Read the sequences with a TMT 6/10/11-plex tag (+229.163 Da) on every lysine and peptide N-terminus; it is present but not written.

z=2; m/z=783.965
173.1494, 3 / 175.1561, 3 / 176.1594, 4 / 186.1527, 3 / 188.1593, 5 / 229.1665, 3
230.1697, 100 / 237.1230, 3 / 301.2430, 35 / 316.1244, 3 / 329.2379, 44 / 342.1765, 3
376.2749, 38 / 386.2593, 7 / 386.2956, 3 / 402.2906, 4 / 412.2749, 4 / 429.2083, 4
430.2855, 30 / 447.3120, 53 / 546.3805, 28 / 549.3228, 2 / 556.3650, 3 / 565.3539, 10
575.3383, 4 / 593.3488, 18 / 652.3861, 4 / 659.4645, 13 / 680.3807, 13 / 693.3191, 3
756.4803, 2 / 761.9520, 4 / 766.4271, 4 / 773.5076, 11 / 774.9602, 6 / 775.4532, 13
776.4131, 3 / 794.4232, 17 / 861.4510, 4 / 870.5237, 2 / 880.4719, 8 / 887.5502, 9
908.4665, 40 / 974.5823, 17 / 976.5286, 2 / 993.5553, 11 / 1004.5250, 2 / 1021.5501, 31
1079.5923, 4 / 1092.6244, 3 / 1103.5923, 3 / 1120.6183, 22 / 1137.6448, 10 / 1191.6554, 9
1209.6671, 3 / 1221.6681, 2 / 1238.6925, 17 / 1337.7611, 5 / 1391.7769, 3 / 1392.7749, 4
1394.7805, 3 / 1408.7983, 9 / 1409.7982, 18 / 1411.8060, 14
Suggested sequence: VTYSNNLVAK
Certainty: 0.99
Not ruled out: none found
Formula: C65[13C]8H121N15[15N]2O20
Calculated monoisotopic mass: 1565.9183 Da
Explained intensity: 85%
Backbone bonds with an ion: 9 of 9
Protein match: GH14494p (Dmel\CG17919, Q9VI09)
Protein positions: 44-53
Species: Drosophila melanogaster
Measured neutral mass: 1565.915 Da
Order taken from the database: none
Peaks accounted for: y1 = 376.2749, y2 = 447.3120, y3 = 546.3805, y4 = 659.4645, y5 = 773.5076, y6 = 887.5502, y7 = 974.5823, y8 = 1137.6448, y9 = 1238.6925, b1 = 329.2379, b2 = 430.2855, b3 = 593.3488, b4 = 680.3807, b5 = 794.4232, b6 = 908.4665, b7 = 1021.5501, b8 = 1120.6183, b9 = 1191.6554, y5-NH3 = 756.4803, y6-NH3 = 870.5237, y9-NH3 = 1221.6681, b2-H2O = 412.2749, b3-H2O = 575.3383, b5-H2O = 776.4131, b7-NH3 = 1004.5250, b8-NH3 = 1103.5923, a1 = 301.2430, a2 = 402.2906, a3 = 565.3539, a4 = 652.3861, a5 = 766.4271, a6 = 880.4719, a7 = 993.5553, a8 = 1092.6244, prec-H2O++ = 774.9602, prec-NH3++ = 775.4532, internal-SNN = 316.1244, internal-NNL = 342.1765, internal-SNNL = 429.2083, cleaved tag = 230.1697

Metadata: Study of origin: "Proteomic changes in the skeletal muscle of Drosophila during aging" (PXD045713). Organism of origin: Drosophila melanogaster. Sample conditions: run type: fraction series; strain: w1118; material: thorax (skeletal muscle), male; mixed conditions: age 1 week and 8 weeks; fraction: 2. Enzymatic digestion was performed using trypsin. Data were collected with HCD fragmentation on Orbitrap Fusion.